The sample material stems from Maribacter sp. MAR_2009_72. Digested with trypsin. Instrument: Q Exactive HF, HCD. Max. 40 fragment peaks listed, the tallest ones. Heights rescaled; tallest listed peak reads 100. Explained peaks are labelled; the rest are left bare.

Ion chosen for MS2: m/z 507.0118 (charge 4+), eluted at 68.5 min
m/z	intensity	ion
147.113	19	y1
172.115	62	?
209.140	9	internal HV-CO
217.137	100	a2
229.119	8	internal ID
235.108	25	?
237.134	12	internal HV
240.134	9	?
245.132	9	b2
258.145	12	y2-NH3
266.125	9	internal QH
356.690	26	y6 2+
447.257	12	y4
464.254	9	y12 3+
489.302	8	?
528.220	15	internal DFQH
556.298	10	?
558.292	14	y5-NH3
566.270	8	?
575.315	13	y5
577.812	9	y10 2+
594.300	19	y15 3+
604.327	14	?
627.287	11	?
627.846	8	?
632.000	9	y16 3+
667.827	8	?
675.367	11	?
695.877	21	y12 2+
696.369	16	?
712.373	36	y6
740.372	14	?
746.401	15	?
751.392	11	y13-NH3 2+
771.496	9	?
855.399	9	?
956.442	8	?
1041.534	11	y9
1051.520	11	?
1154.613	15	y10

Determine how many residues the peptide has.
A total of 17 residues.

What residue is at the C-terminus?
K, that is, lysine.

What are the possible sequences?
1. MIDFQHVLDTIHQTAQK (confidence 99%)
Further peaks fit a co-eluting peptide: TELIDAMAADAGITK [z=3] - y5 489.30, y6 604.33, y7 675.37, y8 746.40